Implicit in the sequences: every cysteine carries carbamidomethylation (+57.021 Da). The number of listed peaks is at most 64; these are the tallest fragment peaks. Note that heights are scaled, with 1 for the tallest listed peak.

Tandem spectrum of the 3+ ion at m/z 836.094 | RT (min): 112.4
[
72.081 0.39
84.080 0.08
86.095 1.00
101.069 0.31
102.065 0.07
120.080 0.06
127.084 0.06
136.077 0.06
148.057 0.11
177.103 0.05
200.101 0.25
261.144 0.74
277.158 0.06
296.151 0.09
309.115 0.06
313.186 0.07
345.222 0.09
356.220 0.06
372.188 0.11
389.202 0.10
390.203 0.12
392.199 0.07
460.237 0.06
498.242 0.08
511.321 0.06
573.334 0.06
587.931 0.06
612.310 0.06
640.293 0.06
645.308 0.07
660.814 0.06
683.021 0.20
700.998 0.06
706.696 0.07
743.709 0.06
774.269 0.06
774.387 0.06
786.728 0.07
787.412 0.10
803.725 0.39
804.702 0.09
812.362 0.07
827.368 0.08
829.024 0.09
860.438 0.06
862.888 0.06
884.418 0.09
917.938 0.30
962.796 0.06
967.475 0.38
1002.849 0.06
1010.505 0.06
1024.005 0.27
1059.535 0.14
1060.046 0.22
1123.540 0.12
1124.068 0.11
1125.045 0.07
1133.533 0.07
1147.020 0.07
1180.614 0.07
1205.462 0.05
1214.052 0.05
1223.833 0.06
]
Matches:
* HGQLASDELAYIAHNVDVLAQLE (prob. 90%)
PTMs: none; Chemical formula: C110H172N30O37; Monoisotopic mass: 2505.2500 Da; Share of listed intensity explained: 51%; Backbone bonds with an ion: 6 of 22; Protein match: SAM-dependent methyltransferase (HFX_1144, I3R3Q0); Protein's organism: Haloferax mediterranei; Precursor neutral mass: 2505.260 Da
Ion assignments: 72.081 (Imm-V) | 86.095 (Imm-L/I) | 101.069 (Imm-Q) | 136.077 (Imm-Y) | 200.101 (int AQ) | 261.144 (y2) | 313.186 (int QLA) | 389.202 (y3) | 460.237 (y4) | 573.334 (y5) | 787.412 (y7) | 860.438 (b16^2) | 917.938 (b17^2) | 967.475 (b18^2) | 1024.005 (b19^2) | 1059.535 (b20^2)

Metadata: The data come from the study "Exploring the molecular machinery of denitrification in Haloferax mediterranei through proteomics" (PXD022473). The specimen is from Haloferax mediterranei ATCC 33500. Conditions of this sample: strain: R-4 (ATCC 33500); material: membrane fraction (detergent micelles); genotype: wild type; treatment: anaerobic with 50 mM nitrate (denitrifying); time: 6 days anaerobic incubation; medium: 20% salt water with 0.5% yeast extract; extract: Triton X-100 solubilised membrane proteins; method: reversed-phase peptide LC, positive ESI QTOF, Auto MS/MS. Enzyme: trypsin. Precursor fragmentation: CID.